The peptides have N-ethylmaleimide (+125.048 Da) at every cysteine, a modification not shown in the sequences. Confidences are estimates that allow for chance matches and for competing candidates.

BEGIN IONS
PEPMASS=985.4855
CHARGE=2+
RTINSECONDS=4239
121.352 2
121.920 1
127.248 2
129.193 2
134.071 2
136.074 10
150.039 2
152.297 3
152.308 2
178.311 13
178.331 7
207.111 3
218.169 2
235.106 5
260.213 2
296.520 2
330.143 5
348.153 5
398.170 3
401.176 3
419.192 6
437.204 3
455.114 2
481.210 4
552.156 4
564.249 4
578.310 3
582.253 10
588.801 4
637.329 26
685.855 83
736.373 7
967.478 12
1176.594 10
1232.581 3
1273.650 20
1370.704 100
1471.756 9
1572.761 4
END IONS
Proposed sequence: YAYTTPPPESALTAFANR
Posterior probability: 90%
Error: -0.9 ppm | Share of listed intensity explained: 77% | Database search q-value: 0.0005 | Neutral mass: 1968.956 Da | Peptide ends: one end was not made by the enzyme | Order not shown by the fragments: Y1-A2, P8-T13, A14-R18
Peak annotations: imm. Y 136.07 | a2 207.11 | b2 235.11 | b3 398.17 | int AYTT 437.20 | b4-H2O 481.21 | y5 578.31 | b5-H2O 582.25 | y11²⁺ 588.80 | y12²⁺ 637.33 | y13²⁺ 685.86 | y14²⁺ 736.37 | y11 1176.59 | y12 1273.65 | y13 1370.70 | y14 1471.76

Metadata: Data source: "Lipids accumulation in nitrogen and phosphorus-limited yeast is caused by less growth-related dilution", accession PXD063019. Species listed for the study: Yarrowia lipolytica and Rhodotorula toruloides. Conditions of this sample: strain: IFO0880; material: cells; method: label-free data-dependent acquisition, Orbitrap Fusion Lumos. The sample was digested using trypsin. Spectra were acquired by HCD fragmentation.